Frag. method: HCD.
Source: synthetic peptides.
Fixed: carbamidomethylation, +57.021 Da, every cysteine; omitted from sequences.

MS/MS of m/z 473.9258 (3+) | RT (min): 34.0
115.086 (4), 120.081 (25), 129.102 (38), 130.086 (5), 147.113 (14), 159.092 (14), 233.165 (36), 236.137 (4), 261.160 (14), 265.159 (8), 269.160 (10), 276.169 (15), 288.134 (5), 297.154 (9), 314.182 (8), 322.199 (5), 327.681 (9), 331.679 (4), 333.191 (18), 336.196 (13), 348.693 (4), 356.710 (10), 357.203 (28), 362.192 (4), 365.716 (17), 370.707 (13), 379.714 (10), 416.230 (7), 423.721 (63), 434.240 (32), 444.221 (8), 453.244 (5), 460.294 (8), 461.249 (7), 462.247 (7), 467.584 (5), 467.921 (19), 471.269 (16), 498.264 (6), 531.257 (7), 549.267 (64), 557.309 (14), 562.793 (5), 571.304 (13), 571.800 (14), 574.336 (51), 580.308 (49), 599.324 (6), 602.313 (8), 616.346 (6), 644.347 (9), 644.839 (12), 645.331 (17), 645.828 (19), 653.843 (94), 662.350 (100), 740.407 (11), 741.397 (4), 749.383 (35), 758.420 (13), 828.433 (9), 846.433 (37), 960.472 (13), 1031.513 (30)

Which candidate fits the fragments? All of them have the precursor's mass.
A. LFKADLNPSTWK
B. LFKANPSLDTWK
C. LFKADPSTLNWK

Choose B, LFKANPSLDTWK. The matched b and y ions number 9 for A, 19 for B and 8 for C.

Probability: 99%
Fragment annotation: Imm-F = 120.081 | y1-H2O = 129.102 | y1-NH3 = 130.086 | y1 = 147.113 | Imm-W = 159.092 | a2 = 233.165 | b2 = 261.160 | int(FK) = 276.169 | int(TW) = 288.134 | int(KAN) = 314.182 | b6-NH3 2+ = 327.681 | y5 2+ = 331.679 | y2 = 333.191 | b6 2+ = 336.196 | b7-H2O 2+ = 370.707 | b7 2+ = 379.714 | y3-H2O = 416.230 | y7 2+ = 423.721 | y3 = 434.240 | b4 = 460.294 | int(FKAN) = 461.249 | parent-H2O 3+ = 467.921 | y4-H2O = 531.257 | y4 = 549.267 | b5-NH3 = 557.309 | y10-H2O 2+ = 571.304 | y10-NH3 2+ = 571.800 | b5 = 574.336 | y10 2+ = 580.308 | y11-H2O 2+ = 644.839 | y11 2+ = 653.843 | y5 = 662.350 | b7-H2O = 740.407 | b7-NH3 = 741.397 | y6 = 749.383 | b7 = 758.420 | y7-H2O = 828.433 | y7 = 846.433 | y8 = 960.472 | y9 = 1031.513